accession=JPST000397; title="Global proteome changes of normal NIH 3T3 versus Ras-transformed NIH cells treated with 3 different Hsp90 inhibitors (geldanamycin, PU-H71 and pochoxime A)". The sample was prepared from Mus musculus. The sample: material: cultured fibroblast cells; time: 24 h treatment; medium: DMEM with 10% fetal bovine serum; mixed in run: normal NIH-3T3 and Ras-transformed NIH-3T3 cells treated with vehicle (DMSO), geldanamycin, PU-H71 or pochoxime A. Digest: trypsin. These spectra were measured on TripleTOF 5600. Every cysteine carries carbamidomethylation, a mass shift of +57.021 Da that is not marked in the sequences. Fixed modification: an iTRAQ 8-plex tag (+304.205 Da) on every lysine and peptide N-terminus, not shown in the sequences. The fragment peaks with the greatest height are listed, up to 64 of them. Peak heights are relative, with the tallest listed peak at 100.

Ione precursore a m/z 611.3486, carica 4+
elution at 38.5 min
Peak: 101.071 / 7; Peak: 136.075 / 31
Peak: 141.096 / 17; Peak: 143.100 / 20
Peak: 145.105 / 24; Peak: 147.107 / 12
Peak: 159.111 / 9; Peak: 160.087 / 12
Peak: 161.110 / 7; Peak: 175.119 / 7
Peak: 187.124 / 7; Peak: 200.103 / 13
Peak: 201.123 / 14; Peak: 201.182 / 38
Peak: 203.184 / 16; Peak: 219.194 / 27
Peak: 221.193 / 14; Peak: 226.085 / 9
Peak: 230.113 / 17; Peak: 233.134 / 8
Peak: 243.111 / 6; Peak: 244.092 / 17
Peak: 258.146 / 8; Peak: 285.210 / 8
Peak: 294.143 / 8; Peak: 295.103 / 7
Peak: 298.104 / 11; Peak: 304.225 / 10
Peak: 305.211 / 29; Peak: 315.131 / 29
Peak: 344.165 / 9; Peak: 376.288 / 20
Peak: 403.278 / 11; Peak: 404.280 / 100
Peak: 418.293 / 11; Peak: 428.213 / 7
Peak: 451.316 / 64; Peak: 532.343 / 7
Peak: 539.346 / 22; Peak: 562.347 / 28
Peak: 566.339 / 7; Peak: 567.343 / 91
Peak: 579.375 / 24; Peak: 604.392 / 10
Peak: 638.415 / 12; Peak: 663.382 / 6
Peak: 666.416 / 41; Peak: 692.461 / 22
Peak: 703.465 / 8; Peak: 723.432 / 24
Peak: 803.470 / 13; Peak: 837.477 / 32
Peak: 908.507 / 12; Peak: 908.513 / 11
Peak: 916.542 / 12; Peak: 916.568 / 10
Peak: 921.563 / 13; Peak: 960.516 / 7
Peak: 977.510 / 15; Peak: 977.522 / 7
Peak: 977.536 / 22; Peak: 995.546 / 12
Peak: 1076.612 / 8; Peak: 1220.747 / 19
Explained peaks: 404.280 is b(1); 567.343 is b(2); 451.316 is y(1); 666.416 is b(3); 837.477 is b(5); 136.075 is Imm-Y; 315.131 is int(AQD); 305.211 is cleaved tag; 562.347 is y(2)-NH3; 723.432 is b(4); 579.375 is y(2); 692.461 is y(3); 977.536 is b(7)-H2O; 539.346 is a(2); 376.288 is a(1); 230.113 is int(TQ); 244.092 is int(QD); 921.563 is y(5); 200.103 is int(AQ); 638.415 is a(3); 995.546 is b(7); 908.513 is b(6); 258.146 is int(ASV); 1076.612 is b(8)-H2O; 428.213 is int(AQDI); 101.071 is Imm-Q; 566.339 is y(7)-H2O^2
Leading candidate: VYVGNASVAQDITQLQK - 0.99
Molecular formula: C94[13C]14H180N28[15N]2O33; Error: -3.5 ppm; Cleavages seen: 11 of 16; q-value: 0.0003; Source protein: Dual specificity protein phosphatase 3 (Dusp3, Q9D7X3); Position in protein: 37-53; Precursor neutral mass: 2441.365 Da; Order not fixed by the main ion series: V8-I12, T13-Q14